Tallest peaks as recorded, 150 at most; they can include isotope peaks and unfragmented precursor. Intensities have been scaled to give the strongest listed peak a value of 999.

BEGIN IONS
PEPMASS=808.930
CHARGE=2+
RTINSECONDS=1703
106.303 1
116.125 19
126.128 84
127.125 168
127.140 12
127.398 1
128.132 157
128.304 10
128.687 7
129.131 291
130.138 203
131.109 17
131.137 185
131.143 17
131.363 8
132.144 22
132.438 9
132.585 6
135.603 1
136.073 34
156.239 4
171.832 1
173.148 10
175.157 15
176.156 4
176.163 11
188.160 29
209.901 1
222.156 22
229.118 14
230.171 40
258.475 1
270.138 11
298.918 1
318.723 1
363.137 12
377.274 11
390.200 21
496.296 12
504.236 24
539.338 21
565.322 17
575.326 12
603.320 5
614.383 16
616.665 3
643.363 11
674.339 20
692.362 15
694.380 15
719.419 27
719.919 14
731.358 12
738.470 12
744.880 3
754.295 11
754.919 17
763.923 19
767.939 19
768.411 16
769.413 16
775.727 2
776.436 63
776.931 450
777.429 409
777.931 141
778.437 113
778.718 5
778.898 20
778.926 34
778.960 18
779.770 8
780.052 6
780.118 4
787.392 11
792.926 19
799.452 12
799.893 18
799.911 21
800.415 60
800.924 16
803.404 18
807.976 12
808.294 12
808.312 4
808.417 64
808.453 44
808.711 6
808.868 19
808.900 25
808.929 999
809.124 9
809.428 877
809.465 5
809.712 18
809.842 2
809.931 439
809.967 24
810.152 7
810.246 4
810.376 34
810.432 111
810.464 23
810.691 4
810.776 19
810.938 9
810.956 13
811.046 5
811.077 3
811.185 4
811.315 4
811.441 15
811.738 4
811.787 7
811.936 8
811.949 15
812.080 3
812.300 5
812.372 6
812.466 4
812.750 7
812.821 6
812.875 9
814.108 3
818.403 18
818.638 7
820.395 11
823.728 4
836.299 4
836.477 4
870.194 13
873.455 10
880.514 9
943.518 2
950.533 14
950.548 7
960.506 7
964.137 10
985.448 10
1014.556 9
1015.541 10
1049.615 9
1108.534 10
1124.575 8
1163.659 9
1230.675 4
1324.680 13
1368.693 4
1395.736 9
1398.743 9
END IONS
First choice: (+229.16)-C(+57.02)NVAGSM(+15.99)LYK(+229.16) (0.99)
PTMs: a TMT 6/10/11-plex tag on the N-terminus, carbamidomethylation on C1, oxidation on M7 and a TMT 6/10/11-plex tag on K10
Theoretical neutral mass: 1615.8468 Da
Share of listed intensity explained: 70%
Backbone bonds with an ion: 7 of 9
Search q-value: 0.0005
From protein: methionine synthase (HaLaN_14731, A0A699ZGR5)
Residues: 724-733
Order taken from the database: M7-L8, Y9-K10
Fragment annotation: 126.128: reporter; 127.125: reporter; 127.140: reporter; 128.132: reporter; 129.131: reporter; 130.138: reporter; 131.137: reporter; 131.143: reporter; 136.073: Imm-Y; 230.171: cleaved tag; 390.200: b1; 504.236: b2; 539.338: y2; 575.326: a3; 603.320: b3; 674.339: b4; 731.358: b5; 776.931: parent-CH4SO^2; 777.429: parent-CH4SO^2 isotope; 777.931: parent-CH4SO^2 2nd isotope; 778.437: parent-CH4SO^2 3rd isotope; 799.452: y4; 799.911: parent-H2O^2; 800.415: parent-NH3^2; 808.929: parent^2; 809.428: parent^2 isotope; 818.403: b6; 943.518: y6; 950.548: y7-CH4SO; 1014.556: y7; 1049.615: y8-CH4SO; 1163.659: y9-CH4SO

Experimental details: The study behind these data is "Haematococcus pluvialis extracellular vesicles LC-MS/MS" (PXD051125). The sample: organism: Haematococcus pluvialis; material: extracellular vesicles from culture medium; treatment: high light (350 µmol/m2/s) and sodium acetate (45 mM) stress; extract: exosome protein extraction kit, tryptic peptides; method: TMT labelling, HPLC fractionation, LC-MS/MS. The protease here was trypsin.